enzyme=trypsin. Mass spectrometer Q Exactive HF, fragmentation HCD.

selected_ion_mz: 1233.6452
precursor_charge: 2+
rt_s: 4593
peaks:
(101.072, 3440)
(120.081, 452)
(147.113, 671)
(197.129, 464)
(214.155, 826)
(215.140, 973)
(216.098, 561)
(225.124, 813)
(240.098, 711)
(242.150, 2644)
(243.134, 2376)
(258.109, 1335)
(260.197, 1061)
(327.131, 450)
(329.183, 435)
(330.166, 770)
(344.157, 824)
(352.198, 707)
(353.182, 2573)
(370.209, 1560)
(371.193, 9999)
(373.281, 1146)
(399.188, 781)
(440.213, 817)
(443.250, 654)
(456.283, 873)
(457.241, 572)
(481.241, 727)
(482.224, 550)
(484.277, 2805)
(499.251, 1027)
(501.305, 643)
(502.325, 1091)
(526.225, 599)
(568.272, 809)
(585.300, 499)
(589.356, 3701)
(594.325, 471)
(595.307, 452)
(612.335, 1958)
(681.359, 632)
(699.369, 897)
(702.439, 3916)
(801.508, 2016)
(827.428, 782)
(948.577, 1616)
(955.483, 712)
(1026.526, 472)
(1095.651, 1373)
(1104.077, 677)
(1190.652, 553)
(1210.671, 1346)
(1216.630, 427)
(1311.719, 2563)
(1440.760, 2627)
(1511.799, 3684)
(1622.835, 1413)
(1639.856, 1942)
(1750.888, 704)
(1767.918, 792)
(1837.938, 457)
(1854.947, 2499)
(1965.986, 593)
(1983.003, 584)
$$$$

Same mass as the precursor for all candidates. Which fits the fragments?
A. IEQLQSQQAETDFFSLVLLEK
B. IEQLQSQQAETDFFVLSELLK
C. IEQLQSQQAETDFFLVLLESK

Choice B, IEQLQSQQAETDFFVLSELLK. Ion types: b and y; matched: 21 for A, 25 for B and 21 for C.

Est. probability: 99%
Peak annotations: 101.072 [Q immonium], 120.081 [F immonium], 147.113 [y1], 214.155 [int(QL-CO)], 215.140 [a2], 216.098 [int(QS)], 225.124 [b2-H2O], 240.098 [int(EQ-H2O)], 242.150 [int(QL)], 243.134 [b2], 258.109 [int(EQ)], 260.197 [y2], 329.183 [int(LQS)], 330.166 [int(LSE)], 344.157 [int(QSQ)], 353.182 [b3-H2O], 370.209 [int(QLQ)], 371.193 [b3], 373.281 [y3], 443.250 [int(LSEL)], 456.283 [a4], 457.241 [int(QLQS)], 484.277 [b4], 499.251 [int(EQLQ)], 502.325 [y4], 589.356 [y5], 594.325 [b5-H2O], 595.307 [b5-NH3], 612.335 [b5], 681.359 [b6-H2O], 699.369 [b6], 702.439 [y6], 801.508 [y7], 827.428 [b7], 948.577 [y8], 955.483 [b8], 1026.526 [b9], 1095.651 [y9], 1210.671 [y10], 1311.719 [y11], 1440.760 [y12], 1511.799 [y13], 1622.835 [y14-NH3], 1639.856 [y14], 1750.888 [y15-NH3], 1767.918 [y15], 1837.938 [y16-NH3], 1854.947 [y16], 1965.986 [y17-NH3], 1983.003 [y17]